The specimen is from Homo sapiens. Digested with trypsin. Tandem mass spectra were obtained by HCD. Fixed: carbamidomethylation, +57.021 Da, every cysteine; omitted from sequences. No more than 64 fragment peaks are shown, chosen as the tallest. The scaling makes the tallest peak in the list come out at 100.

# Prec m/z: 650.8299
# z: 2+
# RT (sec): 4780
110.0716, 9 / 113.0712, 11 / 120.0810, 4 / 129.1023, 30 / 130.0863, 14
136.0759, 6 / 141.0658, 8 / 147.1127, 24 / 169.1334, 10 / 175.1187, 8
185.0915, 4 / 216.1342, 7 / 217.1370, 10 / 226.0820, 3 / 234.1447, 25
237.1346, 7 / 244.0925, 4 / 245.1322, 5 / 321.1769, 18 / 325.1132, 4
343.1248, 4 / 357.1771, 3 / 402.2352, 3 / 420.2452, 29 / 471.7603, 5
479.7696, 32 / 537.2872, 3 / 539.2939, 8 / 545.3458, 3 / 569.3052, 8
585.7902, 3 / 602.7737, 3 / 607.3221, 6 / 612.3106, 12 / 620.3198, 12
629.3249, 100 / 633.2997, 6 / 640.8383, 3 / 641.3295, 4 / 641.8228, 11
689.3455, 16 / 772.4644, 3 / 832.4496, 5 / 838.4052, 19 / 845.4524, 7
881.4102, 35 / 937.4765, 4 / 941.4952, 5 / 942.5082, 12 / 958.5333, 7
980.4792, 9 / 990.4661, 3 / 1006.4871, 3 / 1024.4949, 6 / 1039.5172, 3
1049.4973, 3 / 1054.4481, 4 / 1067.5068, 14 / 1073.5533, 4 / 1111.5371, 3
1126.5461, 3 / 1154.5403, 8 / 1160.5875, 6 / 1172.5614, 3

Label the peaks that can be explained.
147.1127 -> y1; 234.1447 -> y2; 321.1769 -> y3; 420.2452 -> y4; 689.3455 -> y7; 845.4524 -> y8; 958.5333 -> y9; 479.7696 -> y9^2; 1073.5533 -> y10; 537.2872 -> y10^2; 1160.5875 -> y11; 141.0658 -> b1; 343.1248 -> b3; 612.3106 -> b5; 881.4102 -> b8; 980.4792 -> b9; 1067.5068 -> b10; 1154.5403 -> b11; 129.1023 -> y1-H2O; 130.0863 -> y1-NH3; 216.1342 -> y2-H2O; 402.2352 -> y4-H2O; 325.1132 -> b3-H2O; 1049.4973 -> b10-H2O; 113.0712 -> a1; 1039.5172 -> a10; 1126.5461 -> a11; 641.8228 -> precursor-H2O^2

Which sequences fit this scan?
[Carbamyl]-PSDLRPGDVSSK [0.99]

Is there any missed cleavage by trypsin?
Zero missed sites.

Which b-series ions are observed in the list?
b1, b3, b5, b8, b9, b10 and b11.